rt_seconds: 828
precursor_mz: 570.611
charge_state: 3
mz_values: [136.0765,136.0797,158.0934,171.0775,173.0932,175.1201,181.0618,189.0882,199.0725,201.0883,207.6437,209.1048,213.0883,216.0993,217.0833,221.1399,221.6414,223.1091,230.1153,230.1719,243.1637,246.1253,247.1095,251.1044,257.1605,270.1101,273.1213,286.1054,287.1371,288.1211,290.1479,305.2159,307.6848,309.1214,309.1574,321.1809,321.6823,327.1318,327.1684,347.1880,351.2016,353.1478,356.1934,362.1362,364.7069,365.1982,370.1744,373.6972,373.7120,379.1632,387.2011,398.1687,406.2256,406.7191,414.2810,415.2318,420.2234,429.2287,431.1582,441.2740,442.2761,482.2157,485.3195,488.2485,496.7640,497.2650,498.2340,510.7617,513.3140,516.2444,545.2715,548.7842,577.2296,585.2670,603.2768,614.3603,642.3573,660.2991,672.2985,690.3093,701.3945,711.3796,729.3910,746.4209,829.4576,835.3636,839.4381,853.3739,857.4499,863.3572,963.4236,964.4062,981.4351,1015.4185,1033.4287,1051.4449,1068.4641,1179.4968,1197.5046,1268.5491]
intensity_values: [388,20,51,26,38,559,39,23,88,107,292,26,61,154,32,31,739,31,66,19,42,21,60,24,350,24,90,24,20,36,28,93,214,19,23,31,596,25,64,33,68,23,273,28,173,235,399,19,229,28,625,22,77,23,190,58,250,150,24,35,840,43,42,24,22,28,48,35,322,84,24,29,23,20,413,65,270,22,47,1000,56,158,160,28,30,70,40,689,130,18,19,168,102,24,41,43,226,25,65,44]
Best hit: [+304.2071]-HAESQYSSEPDR
Conf.: 0.99
Runners-up: n/a
PTMs: a TMTpro tag on the N-terminus; Formula: C65[13C]7H109N19[15N]2O27; Theoretical neutral mass: 1708.7977 Da; Intensity explained: 84%; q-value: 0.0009; Measured neutral mass: 1708.811 Da; Stretches of unproven order: none
Interpreted peaks: 136.0765 Y immonium, 158.0934 y1-NH3, 173.0932 AE-CO internal, 175.1201 y1, 189.0882 ES-CO internal, 199.0725 ES-H2O internal, 201.0883 AE internal, 213.0883 PD internal, 216.0993 SQ internal, 217.0833 ES internal, 221.6414 b1²⁺, 223.1091 YS-CO internal, 251.1044 YS internal, 257.1605 b2²⁺, 270.1101 AES-H2O internal, 273.1213 y2-NH3, 288.1211 AES internal, 290.1479 y2, 305.2159 cleaved tag, 321.6823 b3²⁺, 356.1934 b4-H2O²⁺, 365.1982 b4²⁺, 370.1744 y3-NH3, 379.1632 SQY internal, 387.2011 y3, 414.2810 a1, 420.2234 b5-H2O²⁺, 429.2287 b5²⁺, 442.2761 b1, 482.2157 y8-H2O²⁺, 485.3195 a2, 498.2340 y4-H2O, 510.7617 b6²⁺, 513.3140 b2, 516.2444 y4, 545.2715 b7-H2O²⁺, 585.2670 y5-H2O, 603.2768 y5, 614.3603 a3, 642.3573 b3, 672.2985 y6-H2O, 690.3093 y6, 701.3945 a4, 711.3796 b4-H2O, 729.3910 b4, 829.4576 a5, 835.3636 y7-H2O, 839.4381 b5-H2O, 853.3739 y7, 857.4499 b5, 963.4236 y8-H2O, 964.4062 y8-NH3, 981.4351 y8, 1051.4449 y9-NH3, 1068.4641 y9, 1179.4968 y10-H2O, 1197.5046 y10, 1268.5491 y11

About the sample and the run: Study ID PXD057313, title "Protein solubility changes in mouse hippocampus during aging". Sample from Mus musculus. The sample: run type: fraction series; material: hippocampus; fraction: 12. The digestion used trypsin. How were the spectra acquired? On Orbitrap Exploris 480, using HCD.